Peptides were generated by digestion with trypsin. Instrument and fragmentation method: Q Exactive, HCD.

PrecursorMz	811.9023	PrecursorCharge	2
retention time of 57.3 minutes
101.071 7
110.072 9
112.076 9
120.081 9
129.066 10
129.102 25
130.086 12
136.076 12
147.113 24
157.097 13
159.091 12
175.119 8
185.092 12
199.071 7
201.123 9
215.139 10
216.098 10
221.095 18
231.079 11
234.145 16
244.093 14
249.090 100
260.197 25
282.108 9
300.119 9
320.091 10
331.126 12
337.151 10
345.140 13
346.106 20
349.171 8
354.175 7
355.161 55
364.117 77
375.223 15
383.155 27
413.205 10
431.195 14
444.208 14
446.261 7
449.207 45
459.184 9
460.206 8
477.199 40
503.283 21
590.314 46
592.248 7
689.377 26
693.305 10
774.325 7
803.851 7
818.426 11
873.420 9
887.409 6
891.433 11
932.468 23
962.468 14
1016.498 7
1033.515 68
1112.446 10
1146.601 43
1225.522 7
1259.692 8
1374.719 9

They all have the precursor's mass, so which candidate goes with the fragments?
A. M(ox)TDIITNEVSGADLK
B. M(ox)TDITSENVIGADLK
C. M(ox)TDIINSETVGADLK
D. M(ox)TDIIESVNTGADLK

The answer is A, M(ox)TDIITNEVSGADLK.

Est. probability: 0.99
Assignments:
101.071 → int(GA-28)
129.066 → int(GA)
129.102 → y_1-18
130.086 → y_1-17
147.113 → y_1
185.092 → b_2-64
215.139 → int(IT)
216.098 → int(TN)
221.095 → a_2
231.079 → b_2-18
244.093 → int(NE)
249.090 → b_2
260.197 → y_2
300.119 → b_3-64
331.126 → int(SGAD)
345.140 → int(TNE)
346.106 → b_3-18
364.117 → b_3
375.223 → y_3
413.205 → b_4-64
444.208 → int(TNEV)
446.261 → y_4
449.207 → a_4
477.199 → b_4
503.283 → y_5
590.314 → y_6
689.377 → y_7
818.426 → y_8
932.468 → y_9
1016.498 → y_10-17
1033.515 → y_10
1146.601 → y_11
1259.692 → y_12
1374.719 → y_13